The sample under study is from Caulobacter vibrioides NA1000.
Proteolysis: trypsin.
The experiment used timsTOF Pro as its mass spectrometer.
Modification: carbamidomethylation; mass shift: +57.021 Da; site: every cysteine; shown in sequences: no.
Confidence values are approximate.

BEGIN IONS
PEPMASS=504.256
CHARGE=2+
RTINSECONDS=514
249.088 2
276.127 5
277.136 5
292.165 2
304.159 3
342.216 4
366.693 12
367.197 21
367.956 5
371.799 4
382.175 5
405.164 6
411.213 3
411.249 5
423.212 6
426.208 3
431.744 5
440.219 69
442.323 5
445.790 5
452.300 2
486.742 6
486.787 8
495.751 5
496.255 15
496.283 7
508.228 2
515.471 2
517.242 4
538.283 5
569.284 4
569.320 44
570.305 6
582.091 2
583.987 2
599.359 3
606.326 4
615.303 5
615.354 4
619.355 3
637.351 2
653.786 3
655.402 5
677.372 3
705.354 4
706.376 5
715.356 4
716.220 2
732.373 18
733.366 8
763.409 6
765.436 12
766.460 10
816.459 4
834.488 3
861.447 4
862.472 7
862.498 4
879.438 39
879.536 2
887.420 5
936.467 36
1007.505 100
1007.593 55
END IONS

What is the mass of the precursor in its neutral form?
1006.497 Da, i.e. (m/z − 1.00728) × 2.

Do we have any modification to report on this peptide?
No, there is none to report.

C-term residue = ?
R, arginine.

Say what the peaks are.
mz,ion
304.16,y2
569.32,y4
732.37,y5
366.69,y5++
879.44,y6
440.22,y6++
936.47,y7
276.13,b3
423.21,y3-H2O
715.36,y5-NH3
861.45,y6-H2O
495.75,p-NH3++
1007.51,p
496.26,int(GFYK)

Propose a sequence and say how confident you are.
AGFYKHER, near certain

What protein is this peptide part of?
Arginine biosynthesis bifunctional protein ArgJ (argJ, Q9A3Y4), residues 19 to 26.

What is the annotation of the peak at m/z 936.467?
The ion observed at m/z 936.467 is y7. It represents the last 7 residues (GFYKHER), charge 1+.